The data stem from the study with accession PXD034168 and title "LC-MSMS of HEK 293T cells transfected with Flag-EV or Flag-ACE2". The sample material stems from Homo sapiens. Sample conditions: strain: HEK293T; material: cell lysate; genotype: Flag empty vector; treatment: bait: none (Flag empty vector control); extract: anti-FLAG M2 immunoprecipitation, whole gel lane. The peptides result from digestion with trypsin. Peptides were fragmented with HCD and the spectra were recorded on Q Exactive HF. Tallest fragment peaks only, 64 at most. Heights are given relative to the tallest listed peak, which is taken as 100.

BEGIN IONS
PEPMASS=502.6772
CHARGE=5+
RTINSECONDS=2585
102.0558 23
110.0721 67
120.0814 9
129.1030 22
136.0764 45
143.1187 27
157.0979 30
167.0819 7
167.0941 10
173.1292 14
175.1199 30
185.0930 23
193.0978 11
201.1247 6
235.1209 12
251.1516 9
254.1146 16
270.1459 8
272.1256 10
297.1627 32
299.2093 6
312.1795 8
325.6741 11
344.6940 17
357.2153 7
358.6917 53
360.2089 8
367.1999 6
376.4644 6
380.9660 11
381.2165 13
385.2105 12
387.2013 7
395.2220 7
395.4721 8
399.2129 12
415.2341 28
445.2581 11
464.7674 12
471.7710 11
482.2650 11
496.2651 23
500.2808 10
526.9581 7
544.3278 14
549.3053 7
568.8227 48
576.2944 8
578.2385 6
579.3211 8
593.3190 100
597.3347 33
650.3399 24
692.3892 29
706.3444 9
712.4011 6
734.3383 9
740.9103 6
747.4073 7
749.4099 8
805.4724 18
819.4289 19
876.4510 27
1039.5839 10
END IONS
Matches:
#1 [Carbamidomethyl]-IKLDGYELPSSLPPHLVPPSHR [55%]
#2 IK[Carbamidomethyl]LDGYELPSSLPPHLVPPSHR [15%]
Explained peaks, taking the likeliest candidate:
593.3190,y5
110.0721,imm H
568.8227,y10²⁺
136.0764,imm Y
297.1627,y5²⁺
175.1199,y1
157.0979,PS-CO internal
692.3892,y6
143.1187,a1
876.4510,b7
496.2651,y4
102.0558,imm E
185.0930,PS internal
805.4724,y7
254.1146,PSS-H2O internal
544.3278,PPHLV internal
173.1292,SL-CO internal
381.2165,VPPS internal
235.1209,PH internal
385.2105,LPSS internal
399.2129,y3
445.2581,LPPH internal
471.7710,y8²⁺
482.2650,PSSLP internal
272.1256,PSS internal
1039.5839,y9
251.1516,HL internal
312.1795,y2
576.2944,y5-NH3
579.3211,PSSLPP internal
167.0819,PS-H2O internal
747.4073,b6
357.2153,KLD internal
201.1247,SL internal
712.4011,y13²⁺
299.2093,b2